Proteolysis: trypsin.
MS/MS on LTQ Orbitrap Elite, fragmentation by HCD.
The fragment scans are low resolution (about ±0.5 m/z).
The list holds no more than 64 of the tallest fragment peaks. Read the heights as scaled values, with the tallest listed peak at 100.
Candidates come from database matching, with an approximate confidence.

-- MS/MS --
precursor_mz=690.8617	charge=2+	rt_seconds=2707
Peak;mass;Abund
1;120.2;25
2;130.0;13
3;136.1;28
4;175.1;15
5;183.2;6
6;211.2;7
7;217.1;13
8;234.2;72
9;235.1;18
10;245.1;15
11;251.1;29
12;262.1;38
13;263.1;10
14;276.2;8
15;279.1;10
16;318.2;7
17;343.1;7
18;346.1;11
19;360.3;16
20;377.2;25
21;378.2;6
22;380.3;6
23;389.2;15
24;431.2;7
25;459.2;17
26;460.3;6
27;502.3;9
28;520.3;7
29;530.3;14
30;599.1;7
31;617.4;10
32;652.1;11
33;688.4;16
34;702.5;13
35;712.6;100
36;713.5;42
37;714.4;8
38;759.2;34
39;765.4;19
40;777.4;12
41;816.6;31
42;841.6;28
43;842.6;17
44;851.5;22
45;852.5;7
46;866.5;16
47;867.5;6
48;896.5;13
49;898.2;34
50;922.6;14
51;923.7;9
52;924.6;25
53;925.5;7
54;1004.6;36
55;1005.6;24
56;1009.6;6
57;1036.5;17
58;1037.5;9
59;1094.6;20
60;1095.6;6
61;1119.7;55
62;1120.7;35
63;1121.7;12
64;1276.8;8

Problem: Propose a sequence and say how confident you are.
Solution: NFDYEPIILTR, firm

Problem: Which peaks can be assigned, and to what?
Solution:
120.2	imm(F)
136.1	imm(Y)
175.1	y1
234.2	a2
245.1	b2-NH3
262.1	b2
276.2	y2
360.3	b3-NH3
377.2	b3
378.2	b3 iso1
389.2	y3
502.3	y4
712.6	y6
713.5	y6 iso1
841.6	y7
842.6	y7 iso1
851.5	a7
1004.6	y8
1005.6	y8 iso1
1119.7	y9
1120.7	y9 iso1

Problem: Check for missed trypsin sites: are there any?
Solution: No.

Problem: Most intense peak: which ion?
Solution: m/z 712.6 represents y6, namely the last 6 residues (PIILTR), charge 1+.